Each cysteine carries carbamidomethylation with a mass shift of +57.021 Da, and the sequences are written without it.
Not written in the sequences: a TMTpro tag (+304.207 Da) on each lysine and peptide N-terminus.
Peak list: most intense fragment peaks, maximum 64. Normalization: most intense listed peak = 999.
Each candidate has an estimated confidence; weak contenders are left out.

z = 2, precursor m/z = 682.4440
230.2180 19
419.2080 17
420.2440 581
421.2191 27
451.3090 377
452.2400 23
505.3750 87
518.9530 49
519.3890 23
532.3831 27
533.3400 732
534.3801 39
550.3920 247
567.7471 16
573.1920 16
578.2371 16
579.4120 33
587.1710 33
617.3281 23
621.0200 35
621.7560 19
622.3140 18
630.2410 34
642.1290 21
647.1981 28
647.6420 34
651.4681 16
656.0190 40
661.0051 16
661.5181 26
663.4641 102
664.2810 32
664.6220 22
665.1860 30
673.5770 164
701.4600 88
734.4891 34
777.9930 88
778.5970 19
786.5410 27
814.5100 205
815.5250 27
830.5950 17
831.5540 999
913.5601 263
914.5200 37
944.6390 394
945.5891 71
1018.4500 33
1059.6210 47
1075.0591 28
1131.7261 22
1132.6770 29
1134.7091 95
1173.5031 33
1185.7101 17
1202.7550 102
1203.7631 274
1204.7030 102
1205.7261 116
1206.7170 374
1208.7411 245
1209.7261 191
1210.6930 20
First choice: DLPALVK (prob. 80%) / DIPAIVK (prob. 20%)
Leucine and isoleucine cannot be told apart here.
Observed mass: 1362.873 Da
Peak annotations (first sequence):
420.2440,b1
451.3090,y1
533.3400,b2
550.3920,y2
663.4641,y3
734.4891,y4
814.5100,b5
815.5250,b5 iso1
831.5540,y5
913.5601,b6
944.6390,y6

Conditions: Species: Streptomyces formicae. The digest was prepared with trypsin. Fragmentation was carried out by CID, with Orbitrap Eclipse as the instrument.